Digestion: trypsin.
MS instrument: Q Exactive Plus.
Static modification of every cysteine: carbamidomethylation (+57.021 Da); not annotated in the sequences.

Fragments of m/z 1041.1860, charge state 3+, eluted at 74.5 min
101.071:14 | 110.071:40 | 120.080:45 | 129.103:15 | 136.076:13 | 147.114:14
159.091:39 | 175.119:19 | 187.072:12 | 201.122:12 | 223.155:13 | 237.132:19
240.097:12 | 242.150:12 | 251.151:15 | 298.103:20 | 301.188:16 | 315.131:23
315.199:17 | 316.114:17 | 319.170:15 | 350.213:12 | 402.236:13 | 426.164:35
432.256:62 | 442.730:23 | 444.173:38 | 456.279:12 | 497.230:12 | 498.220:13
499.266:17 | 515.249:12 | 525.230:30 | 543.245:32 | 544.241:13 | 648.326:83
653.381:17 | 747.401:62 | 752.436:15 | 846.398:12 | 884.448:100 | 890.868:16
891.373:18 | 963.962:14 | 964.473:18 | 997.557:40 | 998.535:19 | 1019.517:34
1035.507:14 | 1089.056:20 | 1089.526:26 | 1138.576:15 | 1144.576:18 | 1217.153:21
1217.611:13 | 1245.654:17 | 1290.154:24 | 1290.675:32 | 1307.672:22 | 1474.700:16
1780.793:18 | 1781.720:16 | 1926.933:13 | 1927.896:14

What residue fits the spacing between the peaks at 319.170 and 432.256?
Spacing 113.086 -> leucine or isoleucine (L/I), residue mass 113.084.

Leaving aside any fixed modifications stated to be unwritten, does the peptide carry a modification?
No, none.

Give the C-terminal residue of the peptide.
R, arginine.

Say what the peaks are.
| m/z | ion |
|---|---|
| 175.12 | y1 +R |
| 319.17 | y3 +SG |
| 432.26 | y4 +L |
| 648.33 | y6 +TD |
| 747.40 | y7 +V |
| 884.45 | y8 +H |
| 442.73 | y8(2+) |
| 997.56 | y9 +I |
| 499.27 | y9(2+) |
| 1245.65 | y11 +TF |
| 1474.70 | y13 +ND |
| 1926.93 | y17 |
| 963.96 | y17(2+) |
| 1089.06 | y19(2+) +HI |
| 1138.58 | y20(2+) +V |
| 1290.15 | y23(2+) +FGV |
| 187.07 | b2 +EG |
| 316.11 | b3 +E |
| 444.17 | b4 +Q |
| 543.25 | b5 +V |
| 846.40 | b8 +FGV |
| 298.10 | b3-H2O |
| 426.16 | b4-H2O |
| 525.23 | b5-H2O |
| 515.25 | a5 |
| 1035.51 | parent-NH3(3+) |
| 201.12 | int. VT |
| 223.16 | int. HI-CO |
| 237.13 | int. VH |
| 251.15 | int. HI |
| 315.13 | int. GEQ |
| 101.07 | imm. Q |
| 110.07 | imm. H |
| 120.08 | imm. F |

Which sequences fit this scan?
EGEQVFGVVHIFASFNDTFIHVTDLSGR (99%)